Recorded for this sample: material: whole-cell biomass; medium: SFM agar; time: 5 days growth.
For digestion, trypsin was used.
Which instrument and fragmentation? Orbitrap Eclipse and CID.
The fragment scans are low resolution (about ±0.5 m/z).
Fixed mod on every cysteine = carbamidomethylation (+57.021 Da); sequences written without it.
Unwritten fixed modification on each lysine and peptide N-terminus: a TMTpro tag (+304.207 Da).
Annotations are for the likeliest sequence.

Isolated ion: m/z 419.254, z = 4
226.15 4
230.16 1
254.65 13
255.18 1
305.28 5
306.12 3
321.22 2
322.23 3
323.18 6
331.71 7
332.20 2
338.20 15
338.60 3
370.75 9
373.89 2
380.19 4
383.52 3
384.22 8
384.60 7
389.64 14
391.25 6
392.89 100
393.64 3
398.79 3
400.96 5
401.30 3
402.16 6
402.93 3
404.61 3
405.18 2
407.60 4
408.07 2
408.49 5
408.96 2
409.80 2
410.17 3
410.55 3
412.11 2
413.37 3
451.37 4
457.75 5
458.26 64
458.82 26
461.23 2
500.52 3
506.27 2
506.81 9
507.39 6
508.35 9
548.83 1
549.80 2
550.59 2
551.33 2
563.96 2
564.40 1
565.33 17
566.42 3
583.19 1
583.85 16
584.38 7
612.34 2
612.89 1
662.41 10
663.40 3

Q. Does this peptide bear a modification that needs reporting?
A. No reportable modification.

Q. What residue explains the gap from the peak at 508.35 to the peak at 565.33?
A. The gap amounts to 56.98; the matching residue is glycine (G) at residue mass 57.02.

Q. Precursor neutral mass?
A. Using (m/z − 1.00728) × 4, the mass is 1672.987 Da.

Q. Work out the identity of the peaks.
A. y_1 +K 451.37, y_2 +G 508.35, y_2²⁺ 254.65, y_3 +G 565.33, y_4 +P 662.41, b_7²⁺ 458.26, b_8²⁺ +P 506.81, b_10²⁺ +PG 583.85, y_3 iso1 566.42, y_4 iso1 663.40

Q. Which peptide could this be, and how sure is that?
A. AASRPAGPPGGK - 0.99

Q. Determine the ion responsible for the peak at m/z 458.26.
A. Ion b_7²⁺ is the peak at m/z 458.26: the first 7 residues (AASRPAG), charge 2+.